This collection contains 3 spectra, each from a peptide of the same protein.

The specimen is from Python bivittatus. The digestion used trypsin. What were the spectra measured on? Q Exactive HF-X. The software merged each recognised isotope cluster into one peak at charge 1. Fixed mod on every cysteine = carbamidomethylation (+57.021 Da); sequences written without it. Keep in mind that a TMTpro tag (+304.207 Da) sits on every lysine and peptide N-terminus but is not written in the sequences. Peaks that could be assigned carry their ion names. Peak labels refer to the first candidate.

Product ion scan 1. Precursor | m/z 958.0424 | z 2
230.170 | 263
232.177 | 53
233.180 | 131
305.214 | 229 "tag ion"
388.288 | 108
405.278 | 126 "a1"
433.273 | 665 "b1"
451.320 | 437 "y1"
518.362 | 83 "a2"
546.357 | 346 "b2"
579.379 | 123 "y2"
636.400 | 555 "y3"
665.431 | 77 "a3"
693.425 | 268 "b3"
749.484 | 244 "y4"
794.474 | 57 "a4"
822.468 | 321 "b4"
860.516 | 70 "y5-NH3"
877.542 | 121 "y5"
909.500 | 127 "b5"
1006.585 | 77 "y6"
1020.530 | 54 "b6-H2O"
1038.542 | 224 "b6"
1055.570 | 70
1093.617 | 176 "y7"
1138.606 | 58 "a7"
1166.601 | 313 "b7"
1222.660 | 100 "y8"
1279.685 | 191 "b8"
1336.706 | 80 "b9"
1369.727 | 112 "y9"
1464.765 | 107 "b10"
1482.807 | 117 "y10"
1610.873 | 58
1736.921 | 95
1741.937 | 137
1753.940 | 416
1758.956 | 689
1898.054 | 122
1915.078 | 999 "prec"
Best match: QLFESEQLGQK (prob. 0.99)

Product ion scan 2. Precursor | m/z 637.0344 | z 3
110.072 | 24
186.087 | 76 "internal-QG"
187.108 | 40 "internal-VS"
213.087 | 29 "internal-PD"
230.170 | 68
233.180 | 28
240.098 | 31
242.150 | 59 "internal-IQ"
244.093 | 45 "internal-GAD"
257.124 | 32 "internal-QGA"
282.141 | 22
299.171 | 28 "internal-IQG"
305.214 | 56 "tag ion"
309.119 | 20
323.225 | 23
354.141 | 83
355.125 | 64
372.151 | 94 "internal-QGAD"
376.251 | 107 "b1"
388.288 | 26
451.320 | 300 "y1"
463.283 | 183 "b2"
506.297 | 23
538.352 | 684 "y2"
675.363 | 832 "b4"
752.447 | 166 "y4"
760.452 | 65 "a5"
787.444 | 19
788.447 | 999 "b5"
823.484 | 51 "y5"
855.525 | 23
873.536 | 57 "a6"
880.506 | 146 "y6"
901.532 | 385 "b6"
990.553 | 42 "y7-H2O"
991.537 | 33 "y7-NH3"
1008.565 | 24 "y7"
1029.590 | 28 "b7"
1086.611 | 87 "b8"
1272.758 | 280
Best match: ASPDLIQGADVSK (prob. 0.99)

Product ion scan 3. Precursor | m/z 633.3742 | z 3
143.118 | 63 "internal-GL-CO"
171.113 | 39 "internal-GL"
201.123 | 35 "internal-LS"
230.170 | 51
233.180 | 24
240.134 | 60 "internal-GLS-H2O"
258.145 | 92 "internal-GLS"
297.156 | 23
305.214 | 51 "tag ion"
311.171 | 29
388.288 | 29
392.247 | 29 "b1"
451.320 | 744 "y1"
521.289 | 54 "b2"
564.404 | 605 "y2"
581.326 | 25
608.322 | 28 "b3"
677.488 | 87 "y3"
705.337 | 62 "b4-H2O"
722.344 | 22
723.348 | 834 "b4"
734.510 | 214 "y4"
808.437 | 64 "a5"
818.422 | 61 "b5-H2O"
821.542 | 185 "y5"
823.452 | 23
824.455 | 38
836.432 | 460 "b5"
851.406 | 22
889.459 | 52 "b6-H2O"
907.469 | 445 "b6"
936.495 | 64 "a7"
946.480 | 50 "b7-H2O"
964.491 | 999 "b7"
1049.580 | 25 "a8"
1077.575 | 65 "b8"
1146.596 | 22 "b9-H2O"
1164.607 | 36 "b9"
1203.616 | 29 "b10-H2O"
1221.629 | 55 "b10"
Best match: SESDIAGLSGLLK (prob. 0.99)

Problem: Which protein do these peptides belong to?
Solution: Xin actin-binding repeat-containing protein 1-like (LOC103065898, A0A9F5MTW9).